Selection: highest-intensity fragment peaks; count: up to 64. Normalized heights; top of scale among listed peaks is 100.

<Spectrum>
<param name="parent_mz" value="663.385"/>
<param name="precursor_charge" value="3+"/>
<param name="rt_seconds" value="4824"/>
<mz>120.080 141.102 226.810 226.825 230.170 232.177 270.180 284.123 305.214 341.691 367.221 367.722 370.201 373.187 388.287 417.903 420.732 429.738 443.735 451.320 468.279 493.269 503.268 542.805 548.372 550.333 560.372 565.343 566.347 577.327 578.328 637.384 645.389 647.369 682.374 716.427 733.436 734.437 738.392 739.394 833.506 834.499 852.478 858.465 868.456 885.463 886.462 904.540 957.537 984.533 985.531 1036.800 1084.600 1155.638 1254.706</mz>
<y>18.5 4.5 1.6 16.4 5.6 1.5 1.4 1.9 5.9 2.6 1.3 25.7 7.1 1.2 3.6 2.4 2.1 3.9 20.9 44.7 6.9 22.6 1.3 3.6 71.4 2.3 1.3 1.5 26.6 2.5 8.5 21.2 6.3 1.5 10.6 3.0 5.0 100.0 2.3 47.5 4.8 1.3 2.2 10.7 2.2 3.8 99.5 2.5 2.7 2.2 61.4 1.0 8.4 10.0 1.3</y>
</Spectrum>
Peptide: (tmtpro)-YVDGFVVAVPADK(tmtpro) (confidence 99%)
Modified residues: a TMTpro tag on the N-terminus and a TMTpro tag on K13 | Intensity explained: 71% | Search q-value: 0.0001 | Observed mass: 1987.133 Da
Peak assignments: Imm-F 120.080; int VVA 270.180; int PAD 284.123; intact tag 305.214; y4++ 367.722; y1 451.320; b1 468.279; y2 566.347; y3 637.384; b3 682.374; y4-H2O 716.427; y4 734.437; b4 739.394; y5 833.506; a5 858.465; b5-H2O 868.456; b5 886.462; y6 904.540; a6 957.537; b6 985.531; b7 1084.600; b8 1155.638; b9 1254.706

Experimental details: enzyme=trypsin. These spectra were measured on Orbitrap Fusion Lumos.